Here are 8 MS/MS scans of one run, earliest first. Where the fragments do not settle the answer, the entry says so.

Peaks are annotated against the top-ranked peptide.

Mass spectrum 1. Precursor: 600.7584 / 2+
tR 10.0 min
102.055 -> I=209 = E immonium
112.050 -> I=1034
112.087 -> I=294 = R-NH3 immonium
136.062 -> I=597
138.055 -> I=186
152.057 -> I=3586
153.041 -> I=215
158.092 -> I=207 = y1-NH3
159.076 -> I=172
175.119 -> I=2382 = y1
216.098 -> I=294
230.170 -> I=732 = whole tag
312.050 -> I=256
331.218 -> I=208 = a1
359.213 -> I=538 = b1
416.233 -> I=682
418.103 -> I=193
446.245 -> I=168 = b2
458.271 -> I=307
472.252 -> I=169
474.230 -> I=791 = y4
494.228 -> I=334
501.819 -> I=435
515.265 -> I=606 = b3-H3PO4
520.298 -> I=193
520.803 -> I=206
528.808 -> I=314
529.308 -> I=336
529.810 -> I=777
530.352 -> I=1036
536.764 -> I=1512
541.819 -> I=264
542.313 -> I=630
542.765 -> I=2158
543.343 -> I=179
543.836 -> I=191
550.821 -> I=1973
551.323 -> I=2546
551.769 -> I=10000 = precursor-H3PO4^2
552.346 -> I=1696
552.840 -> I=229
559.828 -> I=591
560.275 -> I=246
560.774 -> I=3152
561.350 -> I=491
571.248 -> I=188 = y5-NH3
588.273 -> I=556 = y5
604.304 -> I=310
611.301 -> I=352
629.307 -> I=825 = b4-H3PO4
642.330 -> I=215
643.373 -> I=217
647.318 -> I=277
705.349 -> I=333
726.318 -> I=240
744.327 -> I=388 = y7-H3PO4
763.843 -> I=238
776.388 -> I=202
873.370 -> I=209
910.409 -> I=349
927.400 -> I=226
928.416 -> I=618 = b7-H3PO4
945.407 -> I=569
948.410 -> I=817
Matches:
1. [+229.1629]-ESS[+79.9663]NPSDR (prob. 98%)
Precursor error: -0.0 ppm | Backbone bonds with an ion: 5 of 7 | Residues the ladder does not order: P5-D7

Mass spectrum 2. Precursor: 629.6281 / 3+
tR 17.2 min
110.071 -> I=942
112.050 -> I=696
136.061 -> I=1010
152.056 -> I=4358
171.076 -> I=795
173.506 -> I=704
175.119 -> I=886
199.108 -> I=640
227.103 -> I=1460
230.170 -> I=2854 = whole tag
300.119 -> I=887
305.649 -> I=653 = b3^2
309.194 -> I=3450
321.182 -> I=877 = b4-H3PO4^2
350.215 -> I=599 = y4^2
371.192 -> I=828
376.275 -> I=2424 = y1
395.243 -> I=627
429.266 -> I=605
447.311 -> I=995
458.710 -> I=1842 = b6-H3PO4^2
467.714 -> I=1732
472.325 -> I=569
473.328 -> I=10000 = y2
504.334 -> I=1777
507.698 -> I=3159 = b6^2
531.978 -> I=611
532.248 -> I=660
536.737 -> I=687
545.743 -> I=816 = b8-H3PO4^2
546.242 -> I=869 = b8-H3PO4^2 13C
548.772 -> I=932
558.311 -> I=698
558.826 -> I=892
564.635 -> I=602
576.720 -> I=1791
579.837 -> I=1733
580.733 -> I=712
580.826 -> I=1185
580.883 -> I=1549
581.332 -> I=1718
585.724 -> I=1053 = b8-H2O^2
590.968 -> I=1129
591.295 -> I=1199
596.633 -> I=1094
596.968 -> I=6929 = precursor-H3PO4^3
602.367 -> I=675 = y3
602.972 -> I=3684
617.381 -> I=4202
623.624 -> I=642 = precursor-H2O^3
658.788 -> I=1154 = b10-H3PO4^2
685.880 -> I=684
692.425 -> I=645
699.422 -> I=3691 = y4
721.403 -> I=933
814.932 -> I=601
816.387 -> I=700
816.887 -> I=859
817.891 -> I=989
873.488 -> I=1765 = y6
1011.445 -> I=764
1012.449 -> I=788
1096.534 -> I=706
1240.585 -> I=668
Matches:
1. [+229.1629]-GRS[+79.9663]EC[+57.0215]DSSPEPK[+229.1629] (prob. 99%)
Precursor error: -1.2 ppm | Backbone bonds with an ion: 6 of 11 | Residues the ladder does not order: G1-S3, E4-D6

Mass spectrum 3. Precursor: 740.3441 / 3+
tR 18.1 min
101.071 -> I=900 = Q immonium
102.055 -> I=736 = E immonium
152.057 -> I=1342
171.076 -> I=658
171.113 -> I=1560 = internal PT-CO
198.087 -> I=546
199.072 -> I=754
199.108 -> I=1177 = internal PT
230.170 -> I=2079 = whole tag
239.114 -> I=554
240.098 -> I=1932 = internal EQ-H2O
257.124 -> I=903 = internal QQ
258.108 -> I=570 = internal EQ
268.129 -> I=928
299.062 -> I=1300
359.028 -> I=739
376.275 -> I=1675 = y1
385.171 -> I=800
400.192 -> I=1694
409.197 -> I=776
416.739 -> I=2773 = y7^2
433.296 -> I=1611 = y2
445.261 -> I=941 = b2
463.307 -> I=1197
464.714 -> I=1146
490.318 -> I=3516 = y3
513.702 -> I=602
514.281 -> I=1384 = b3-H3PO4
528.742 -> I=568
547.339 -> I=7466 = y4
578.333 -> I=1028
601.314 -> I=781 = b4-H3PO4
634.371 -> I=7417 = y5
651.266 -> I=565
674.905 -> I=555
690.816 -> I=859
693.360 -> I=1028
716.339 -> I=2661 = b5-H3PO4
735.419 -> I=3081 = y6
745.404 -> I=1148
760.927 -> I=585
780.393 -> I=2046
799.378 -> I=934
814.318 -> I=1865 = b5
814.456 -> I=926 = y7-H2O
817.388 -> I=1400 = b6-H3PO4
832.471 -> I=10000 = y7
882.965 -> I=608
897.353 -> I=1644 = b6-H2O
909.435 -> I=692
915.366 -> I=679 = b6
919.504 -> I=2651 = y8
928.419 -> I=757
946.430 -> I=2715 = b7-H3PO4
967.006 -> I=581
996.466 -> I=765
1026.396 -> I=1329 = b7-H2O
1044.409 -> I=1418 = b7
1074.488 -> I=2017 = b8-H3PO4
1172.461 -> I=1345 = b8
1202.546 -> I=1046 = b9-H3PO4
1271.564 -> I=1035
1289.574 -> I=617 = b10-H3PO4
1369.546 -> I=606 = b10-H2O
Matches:
1. [+229.1629]-SQS[+79.9663]SDTEQQSPTSGGGK[+229.1629] (prob. 80%)
2. [+229.1629]-SQSS[+79.9663]DTEQQSPTSGGGK[+229.1629] (prob. 20%)

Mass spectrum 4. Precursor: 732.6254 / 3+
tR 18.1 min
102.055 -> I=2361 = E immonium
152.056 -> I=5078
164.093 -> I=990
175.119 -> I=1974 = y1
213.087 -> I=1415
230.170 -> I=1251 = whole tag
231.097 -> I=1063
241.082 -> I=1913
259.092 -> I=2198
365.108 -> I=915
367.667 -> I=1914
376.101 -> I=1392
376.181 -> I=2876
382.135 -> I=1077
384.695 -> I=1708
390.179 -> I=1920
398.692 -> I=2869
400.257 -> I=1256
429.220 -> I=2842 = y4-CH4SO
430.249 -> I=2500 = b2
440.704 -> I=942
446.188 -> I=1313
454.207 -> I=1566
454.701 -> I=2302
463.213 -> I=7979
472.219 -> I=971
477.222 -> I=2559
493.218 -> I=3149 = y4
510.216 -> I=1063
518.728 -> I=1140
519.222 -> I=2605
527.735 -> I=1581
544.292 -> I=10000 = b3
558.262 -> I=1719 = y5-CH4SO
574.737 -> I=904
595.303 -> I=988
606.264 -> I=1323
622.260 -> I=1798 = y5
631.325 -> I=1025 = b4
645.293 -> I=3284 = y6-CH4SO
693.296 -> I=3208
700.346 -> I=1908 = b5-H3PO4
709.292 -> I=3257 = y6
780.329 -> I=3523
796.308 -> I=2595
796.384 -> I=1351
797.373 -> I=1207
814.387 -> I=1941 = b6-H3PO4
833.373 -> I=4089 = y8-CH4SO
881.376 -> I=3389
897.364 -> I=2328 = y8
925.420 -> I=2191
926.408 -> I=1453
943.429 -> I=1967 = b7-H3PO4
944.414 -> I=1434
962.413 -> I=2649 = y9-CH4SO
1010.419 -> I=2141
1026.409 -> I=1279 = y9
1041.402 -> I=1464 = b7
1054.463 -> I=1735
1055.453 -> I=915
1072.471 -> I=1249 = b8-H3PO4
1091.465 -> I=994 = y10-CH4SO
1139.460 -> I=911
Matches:
1. [+229.1629]-AENSS[+79.9663]NEEETSSEGNM[+15.9949]R (prob. 95%)
Precursor error: +0.9 ppm | Backbone bonds with an ion: 10 of 16 | Residues the ladder does not order: A1-E2, S5-E7, T10-S11, G14-M16

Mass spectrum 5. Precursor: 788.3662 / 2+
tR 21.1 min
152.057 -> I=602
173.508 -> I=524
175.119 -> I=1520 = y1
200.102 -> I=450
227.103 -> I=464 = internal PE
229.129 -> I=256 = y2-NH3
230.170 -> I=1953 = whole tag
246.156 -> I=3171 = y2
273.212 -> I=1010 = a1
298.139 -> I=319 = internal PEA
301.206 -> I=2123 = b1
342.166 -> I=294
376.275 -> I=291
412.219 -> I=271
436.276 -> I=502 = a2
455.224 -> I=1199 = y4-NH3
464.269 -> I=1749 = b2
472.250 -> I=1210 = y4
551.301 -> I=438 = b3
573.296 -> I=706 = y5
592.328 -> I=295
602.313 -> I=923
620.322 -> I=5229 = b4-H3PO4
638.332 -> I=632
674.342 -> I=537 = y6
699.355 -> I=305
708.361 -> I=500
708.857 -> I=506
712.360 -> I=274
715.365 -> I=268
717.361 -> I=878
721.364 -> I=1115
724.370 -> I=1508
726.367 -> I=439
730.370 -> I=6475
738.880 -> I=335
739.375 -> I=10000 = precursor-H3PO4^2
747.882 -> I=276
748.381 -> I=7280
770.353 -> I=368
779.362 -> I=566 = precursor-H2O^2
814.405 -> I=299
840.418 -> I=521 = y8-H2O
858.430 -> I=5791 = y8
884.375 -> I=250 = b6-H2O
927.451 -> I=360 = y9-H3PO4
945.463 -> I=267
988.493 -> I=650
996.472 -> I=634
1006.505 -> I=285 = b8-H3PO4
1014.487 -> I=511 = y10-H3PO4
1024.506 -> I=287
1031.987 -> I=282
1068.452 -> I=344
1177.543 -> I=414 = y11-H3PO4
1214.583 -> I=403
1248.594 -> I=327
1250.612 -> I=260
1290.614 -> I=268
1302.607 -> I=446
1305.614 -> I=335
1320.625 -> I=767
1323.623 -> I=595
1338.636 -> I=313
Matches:
1. [+229.1629]-AYSS[+79.9663]PSTTPEAR (prob. 95%)
Precursor error: -0.1 ppm | Backbone bonds with an ion: 9 of 11 | Residues the ladder does not order: P5-S6, P9-E10

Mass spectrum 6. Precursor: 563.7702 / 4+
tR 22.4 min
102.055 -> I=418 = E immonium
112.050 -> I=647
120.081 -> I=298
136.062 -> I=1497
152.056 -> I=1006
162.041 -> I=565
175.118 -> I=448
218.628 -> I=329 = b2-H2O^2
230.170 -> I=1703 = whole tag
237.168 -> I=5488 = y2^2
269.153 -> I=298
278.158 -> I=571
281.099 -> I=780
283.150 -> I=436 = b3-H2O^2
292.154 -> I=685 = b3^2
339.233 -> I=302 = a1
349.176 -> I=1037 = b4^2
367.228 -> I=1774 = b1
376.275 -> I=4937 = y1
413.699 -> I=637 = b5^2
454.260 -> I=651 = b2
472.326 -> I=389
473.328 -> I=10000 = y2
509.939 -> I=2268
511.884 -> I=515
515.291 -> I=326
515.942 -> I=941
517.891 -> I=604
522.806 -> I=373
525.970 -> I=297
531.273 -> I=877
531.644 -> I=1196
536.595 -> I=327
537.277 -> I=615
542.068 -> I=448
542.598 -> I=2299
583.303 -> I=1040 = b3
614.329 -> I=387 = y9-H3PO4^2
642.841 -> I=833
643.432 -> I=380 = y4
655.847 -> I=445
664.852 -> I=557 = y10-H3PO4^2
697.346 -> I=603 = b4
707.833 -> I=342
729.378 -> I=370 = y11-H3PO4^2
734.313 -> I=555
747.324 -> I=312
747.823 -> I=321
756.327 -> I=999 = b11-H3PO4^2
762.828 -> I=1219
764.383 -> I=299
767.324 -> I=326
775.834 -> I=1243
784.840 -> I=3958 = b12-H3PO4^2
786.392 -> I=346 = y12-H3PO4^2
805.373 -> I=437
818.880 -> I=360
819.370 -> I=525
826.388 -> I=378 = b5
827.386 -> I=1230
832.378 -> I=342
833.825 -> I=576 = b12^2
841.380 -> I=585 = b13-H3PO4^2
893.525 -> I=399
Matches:
1. [+229.1629]-HSENETS[+79.9663]DREDGLPK[+229.1629] (prob. 90%)
2. [+229.1629]-HSENET[+79.9663]SDREDGLPK[+229.1629] (prob. 5%)
Precursor error: -0.3 ppm | Backbone bonds with an ion: 9 of 14 | Residues the ladder does not order: T6-D11

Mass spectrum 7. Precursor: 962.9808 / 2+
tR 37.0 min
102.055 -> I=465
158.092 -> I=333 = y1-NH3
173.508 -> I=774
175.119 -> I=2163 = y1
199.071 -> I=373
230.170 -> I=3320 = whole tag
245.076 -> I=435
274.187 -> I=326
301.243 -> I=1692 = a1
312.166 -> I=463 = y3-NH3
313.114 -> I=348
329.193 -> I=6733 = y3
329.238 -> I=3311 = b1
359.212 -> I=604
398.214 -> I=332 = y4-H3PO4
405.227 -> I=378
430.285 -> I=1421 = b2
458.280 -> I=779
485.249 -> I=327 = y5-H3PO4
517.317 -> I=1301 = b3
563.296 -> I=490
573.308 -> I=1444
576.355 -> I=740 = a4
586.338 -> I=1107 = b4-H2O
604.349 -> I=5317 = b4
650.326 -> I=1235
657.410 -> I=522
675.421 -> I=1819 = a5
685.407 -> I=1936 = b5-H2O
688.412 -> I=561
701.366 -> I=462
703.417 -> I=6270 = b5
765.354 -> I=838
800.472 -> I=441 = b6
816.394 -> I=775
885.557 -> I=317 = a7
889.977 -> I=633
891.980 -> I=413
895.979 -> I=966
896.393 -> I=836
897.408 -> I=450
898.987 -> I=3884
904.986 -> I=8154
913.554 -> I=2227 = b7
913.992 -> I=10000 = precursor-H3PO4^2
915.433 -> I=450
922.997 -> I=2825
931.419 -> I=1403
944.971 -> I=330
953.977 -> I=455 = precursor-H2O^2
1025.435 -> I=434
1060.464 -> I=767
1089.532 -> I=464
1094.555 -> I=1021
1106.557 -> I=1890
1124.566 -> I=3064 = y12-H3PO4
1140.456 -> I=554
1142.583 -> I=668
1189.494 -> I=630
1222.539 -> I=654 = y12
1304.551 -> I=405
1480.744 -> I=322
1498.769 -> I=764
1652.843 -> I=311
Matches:
1. [+229.1629]-VTSSVPLPSGSTSS[+79.9663]PGR (prob. 90%)
Precursor error: -1.8 ppm | Backbone bonds with an ion: 9 of 16 | Residues the ladder does not order: P8-S14, P15-G16

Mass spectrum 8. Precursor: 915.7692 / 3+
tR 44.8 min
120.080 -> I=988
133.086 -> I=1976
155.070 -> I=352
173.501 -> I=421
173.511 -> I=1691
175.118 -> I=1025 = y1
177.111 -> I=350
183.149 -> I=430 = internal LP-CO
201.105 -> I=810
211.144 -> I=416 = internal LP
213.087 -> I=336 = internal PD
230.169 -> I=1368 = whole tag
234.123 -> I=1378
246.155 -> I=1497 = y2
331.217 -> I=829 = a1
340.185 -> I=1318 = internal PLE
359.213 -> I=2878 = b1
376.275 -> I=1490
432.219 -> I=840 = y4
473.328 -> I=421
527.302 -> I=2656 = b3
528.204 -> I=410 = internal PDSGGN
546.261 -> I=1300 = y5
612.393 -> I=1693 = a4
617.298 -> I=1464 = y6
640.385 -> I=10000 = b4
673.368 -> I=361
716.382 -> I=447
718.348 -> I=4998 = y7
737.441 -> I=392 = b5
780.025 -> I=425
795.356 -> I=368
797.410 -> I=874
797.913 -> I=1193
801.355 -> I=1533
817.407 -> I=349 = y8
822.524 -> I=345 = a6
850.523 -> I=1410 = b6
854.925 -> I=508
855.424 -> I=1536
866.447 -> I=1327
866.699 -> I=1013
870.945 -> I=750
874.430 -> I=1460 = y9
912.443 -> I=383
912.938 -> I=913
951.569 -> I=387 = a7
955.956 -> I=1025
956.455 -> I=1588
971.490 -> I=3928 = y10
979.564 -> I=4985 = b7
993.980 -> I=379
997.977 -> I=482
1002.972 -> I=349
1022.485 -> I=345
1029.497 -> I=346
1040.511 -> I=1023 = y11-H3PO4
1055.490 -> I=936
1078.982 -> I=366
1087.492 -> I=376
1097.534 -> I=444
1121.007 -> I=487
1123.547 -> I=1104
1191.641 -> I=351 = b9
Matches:
1. [+229.1629]-EPALPLEPDSGGNTS[+79.9663]PGVTANGEAR (prob. 95%)
Precursor error: +0.0 ppm | Backbone bonds with an ion: 16 of 24 | Residues the ladder does not order: P2-A3, P8-D9, S10-S15, G22-E23

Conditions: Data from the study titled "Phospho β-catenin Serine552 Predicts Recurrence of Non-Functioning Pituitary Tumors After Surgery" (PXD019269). Source species: Homo sapiens. SDS lysis of frozen tumour tissue, pooling per subgroup, trypsin digestion, TMT 4-plex labelling, basic pH RP fractionation into 12 fractions, TiO2 phosphopeptide enrichment; nanoLC-MS/MS on Orbitrap Fusion/Velos, HCD, data-dependent. Recorded for this sample: material: pituitary tumour tissue; clinical group: non-functioning pituitary tumour; extract: TiO2 phosphopeptide enrichment; tmt channels: non-invasive/non-recurrent (126), invasive (127, 129), recurrent (130); fraction: bRPLC fraction 5. The proteins were cleaved with trypsin. Precursors were fragmented using HCD.